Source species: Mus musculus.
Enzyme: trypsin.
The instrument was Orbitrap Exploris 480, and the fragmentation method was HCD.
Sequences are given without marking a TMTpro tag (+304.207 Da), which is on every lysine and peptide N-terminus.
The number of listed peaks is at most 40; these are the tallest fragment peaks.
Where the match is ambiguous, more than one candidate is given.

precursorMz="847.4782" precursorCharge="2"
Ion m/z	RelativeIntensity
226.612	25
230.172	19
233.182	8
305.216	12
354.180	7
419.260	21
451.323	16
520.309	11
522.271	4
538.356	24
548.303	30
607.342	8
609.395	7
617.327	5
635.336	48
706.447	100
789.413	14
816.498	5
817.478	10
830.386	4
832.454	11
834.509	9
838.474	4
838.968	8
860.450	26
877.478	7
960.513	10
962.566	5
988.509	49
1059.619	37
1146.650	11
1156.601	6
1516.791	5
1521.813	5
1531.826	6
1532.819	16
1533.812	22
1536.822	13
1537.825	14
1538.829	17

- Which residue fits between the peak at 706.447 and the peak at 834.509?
  The spacing of 128.062 matches glutamine (Q), whose residue mass is 128.059.

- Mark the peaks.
  451.323 = y1 +K, 538.356 = y2 +S, 609.395 = y3 +A, 706.447 = y4 +P, 834.509 = y5 +Q, 962.566 = y7 +GA, 1059.619 = y8 +P, 1146.650 = y9 +S, 419.260 = b1 +N, 548.303 = b2 +E, 635.336 = b3 +S, 789.413 = b5 +PG, 860.450 = b6 +A, 988.509 = b7 +Q, 1156.601 = b9 +PA, 816.498 = y5-18, 817.478 = y5-17, 617.327 = b3-18, 520.309 = a2, 607.342 = a3, 832.454 = a6, 960.513 = a7, 838.474 = prec-18^2+, 838.968 = prec-17^2+, 354.180 = internal-PGAQ, 522.271 = internal-PGAQPA, 305.216 = tag ion

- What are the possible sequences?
  NESPGAQPASK
Est. probability: 0.99
Runners-up: n/a